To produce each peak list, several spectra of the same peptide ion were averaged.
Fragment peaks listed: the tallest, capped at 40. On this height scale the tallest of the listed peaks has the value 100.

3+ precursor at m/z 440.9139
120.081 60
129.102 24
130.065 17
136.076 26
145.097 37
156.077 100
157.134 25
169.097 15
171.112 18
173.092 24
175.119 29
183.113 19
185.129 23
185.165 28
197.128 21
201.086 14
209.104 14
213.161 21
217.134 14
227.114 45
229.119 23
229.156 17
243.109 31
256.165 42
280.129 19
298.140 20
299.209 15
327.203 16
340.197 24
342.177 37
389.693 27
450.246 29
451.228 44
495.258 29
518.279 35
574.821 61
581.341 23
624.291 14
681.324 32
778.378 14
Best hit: VNQVAEVLQLAH (prob. 0.90)
PTMs: none
Calculated mass: 1319.7197 Da
Matched intensity: 31%
Protein's organism: Escherichia coli
Order not shown by the fragments: V1-Q3, V4-V7, L8-Q9
Peak annotations: 156.077 (y1), 227.114 (y2), 340.197 (y3), 581.341 (y5), 342.177 (b3), 209.104 (y2-H2O), 450.246 (y4-H2O), 451.228 (y4-NH3), 495.258 (b5-NH3)

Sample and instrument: The sample was sourced from Escherichia coli. Fragmentation method: HCD.